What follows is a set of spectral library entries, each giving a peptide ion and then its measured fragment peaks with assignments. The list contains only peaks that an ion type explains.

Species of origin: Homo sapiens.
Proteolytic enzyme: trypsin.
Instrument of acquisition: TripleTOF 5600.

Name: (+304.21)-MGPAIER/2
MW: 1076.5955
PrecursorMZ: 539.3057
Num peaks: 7
158.091 29 y1-NH3
175.118 100 y1
436.250 43 b1
493.272 35 b2
642.354 91 y6
661.362 33 b4
903.479 25 b6
Probability correct: 0.90

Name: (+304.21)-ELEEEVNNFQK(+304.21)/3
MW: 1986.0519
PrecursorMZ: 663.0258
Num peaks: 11
259.093 23 int(EE)
305.211 55 cleaved tag
434.260 71 b1
451.316 100 y1
547.333 24 b2
579.374 19 y2
676.368 35 b3
726.440 16 y3
805.421 32 b4
934.458 59 b5
1033.518 20 b6
Probability correct: 0.99

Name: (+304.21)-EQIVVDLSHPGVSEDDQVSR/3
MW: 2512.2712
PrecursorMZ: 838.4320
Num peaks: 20
110.073 100 imm. H
175.119 22 y1
245.129 12 y2-NH3
262.154 10 y2
434.253 51 b1
489.284 47 y4
562.313 56 b2
594.777 17 y11^2
647.404 14 a3
675.395 64 b3
719.336 14 y6
774.478 41 b4
873.530 25 b5
935.408 16 y8
988.563 38 b6
1101.641 10 b7
1170.653 18 b8-H2O
1188.559 97 y11
1188.700 20 b8
2513.272 48 precursor
Probability correct: 0.99

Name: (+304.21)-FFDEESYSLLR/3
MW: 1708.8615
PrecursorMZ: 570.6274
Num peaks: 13
102.057 19 imm. E
136.077 92 imm. Y
175.121 45 y1
263.104 18 int(FD)
401.290 17 y3
424.298 26 a1
452.279 80 b1
488.322 100 y4
599.346 28 b2
651.388 40 y5
714.388 41 b3
738.424 76 y6
843.417 21 b4
Probability correct: 0.99